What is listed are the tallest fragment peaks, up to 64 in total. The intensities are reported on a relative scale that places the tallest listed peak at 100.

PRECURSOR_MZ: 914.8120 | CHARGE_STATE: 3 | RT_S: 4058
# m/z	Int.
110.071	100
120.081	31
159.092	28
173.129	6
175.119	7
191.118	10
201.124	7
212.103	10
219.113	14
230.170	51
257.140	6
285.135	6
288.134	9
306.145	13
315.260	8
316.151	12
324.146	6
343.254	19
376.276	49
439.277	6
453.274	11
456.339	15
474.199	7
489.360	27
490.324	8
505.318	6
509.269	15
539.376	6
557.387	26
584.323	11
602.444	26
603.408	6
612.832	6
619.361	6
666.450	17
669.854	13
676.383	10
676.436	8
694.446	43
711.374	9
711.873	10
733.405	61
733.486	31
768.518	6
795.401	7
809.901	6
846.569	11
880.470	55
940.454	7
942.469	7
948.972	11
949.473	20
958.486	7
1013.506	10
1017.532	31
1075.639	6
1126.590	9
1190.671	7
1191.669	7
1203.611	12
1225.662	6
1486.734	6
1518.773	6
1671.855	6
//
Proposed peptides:
- FASLDVTHAALVNSLWHFGGNEK[+229.1629], probability 99%
Theoretical neutral mass: 2741.4128 Da
Species: Mus musculus
Labelled peaks:
imm(H)	110.071
y5	733.405
y6	880.470
whole tag	230.170
y1	376.276
y7	1017.532
imm(F)	120.081
imm(W)	159.092
y7 2+	509.269
b2	219.113
b3	306.145
int SLD	316.151
y8	1203.611
a2	191.118
b10	1013.506
y4	676.383
b11	1126.590
b3-H2O	288.134
b9	942.469
int SL	201.124
int HF	285.135
int HF-CO	257.140
y2	505.318
y3	619.361
int WH	324.146
int SL-CO	173.129
b12	1225.662

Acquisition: Sample organism: Mus musculus. Sample details: strain: C57BL/6N; sex: male and female mixed in TMT set. Digestion: trypsin. Which instrument and fragmentation? Orbitrap Exploris 240 and HCD.